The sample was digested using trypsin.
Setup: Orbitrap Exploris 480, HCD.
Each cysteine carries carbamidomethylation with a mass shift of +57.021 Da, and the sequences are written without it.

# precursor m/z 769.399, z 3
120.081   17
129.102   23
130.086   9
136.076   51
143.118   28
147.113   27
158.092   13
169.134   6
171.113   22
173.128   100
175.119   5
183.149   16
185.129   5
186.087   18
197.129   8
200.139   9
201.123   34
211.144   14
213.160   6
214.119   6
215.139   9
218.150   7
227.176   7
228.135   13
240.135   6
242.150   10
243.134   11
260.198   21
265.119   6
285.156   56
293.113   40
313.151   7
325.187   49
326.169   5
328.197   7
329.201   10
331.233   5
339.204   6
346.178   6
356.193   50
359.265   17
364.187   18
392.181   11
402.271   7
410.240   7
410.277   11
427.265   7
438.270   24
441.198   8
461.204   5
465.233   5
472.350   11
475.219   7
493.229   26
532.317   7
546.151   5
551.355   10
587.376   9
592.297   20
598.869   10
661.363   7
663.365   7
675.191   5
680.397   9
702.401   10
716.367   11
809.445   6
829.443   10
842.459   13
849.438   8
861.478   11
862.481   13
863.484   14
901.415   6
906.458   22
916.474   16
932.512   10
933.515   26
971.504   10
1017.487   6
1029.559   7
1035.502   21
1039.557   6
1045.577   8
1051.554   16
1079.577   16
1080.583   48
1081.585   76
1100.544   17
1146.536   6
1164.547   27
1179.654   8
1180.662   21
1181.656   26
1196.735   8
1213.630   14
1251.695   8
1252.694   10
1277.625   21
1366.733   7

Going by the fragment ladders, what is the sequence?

Precursor m/z = 769.399, charge = 3+, neutral mass = 2305.175 Da.

y ions, from the C-terminus, starting at water plus a proton (19.018):
y1 147.113: +128.095 = K
y2 260.198: +113.085 = L/I
y3 359.265: +99.067 = V
y4 472.350: +113.085 = L/I
y5 587.376: +115.026 = D
y6 702.401: +115.025 = D
y7 849.438: +147.037 = M(+15.99)
y8 906.458: +57.020 = G
y9 1035.502: +129.044 = E
y10 1164.547: +129.045 = E
y11 1277.625: +113.078 = L/I
Step from the final y ion to the whole peptide (MH+): 1028.56 = an unassigned stretch

b fragments, read from the N-terminus, starting with one proton (1.007):
b2 201.123: +200.116 = a gap that may be L/I + S, or T + V (this step gives no order)
b3 364.187: +163.064 = Y
b4 493.229: +129.042 = E
b5 592.297: +99.068 = V
b 916.474: +324.177 = an unassigned stretch
b 1029.559: +113.085 = L/I

From these steps alone: [200.116]YEV[324.177]LLEEGM[+15.9949]DDLVLK. Leu and Ile weigh the same, so both are written L.

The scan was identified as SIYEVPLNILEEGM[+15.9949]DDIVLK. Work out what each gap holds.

200.116 Da is SI, whose residues add up to 200.116.
324.177 Da is PLN, whose residues add up to 324.180.
Its calculated mass is 2305.176 Da, and the precursor gives 2305.175.

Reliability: 0.99
Marked peaks:
y1+	147.113
y2+	260.198
y3+	359.265
y4+	472.350
y5+	587.376
y6+	702.401
y7+	849.438
y8+	906.458
y9+	1035.502
y10+	1164.547
y11+	1277.625
b2+	201.123
b3+	364.187
b4+	493.229
b5+	592.297
b8+	916.474
b9+	1029.559
y1-H2O+	129.102
y1-NH3+	130.086
y8-CH4SO+	842.459
y9-CH4SO+	971.504
y9-H2O+	1017.487
y10-CH4SO+	1100.544
y10-H2O+	1146.536
y11-CH4SO+	1213.630
b3-H2O+	346.178
b4-H2O+	475.219
a2+	173.128
a4+	465.233
internal PLN	325.187
internal EVP	326.169
internal YEV	392.181
internal PLNI	438.270
internal PLNIL	551.355
internal PLNILE	680.397
imm. Y	136.076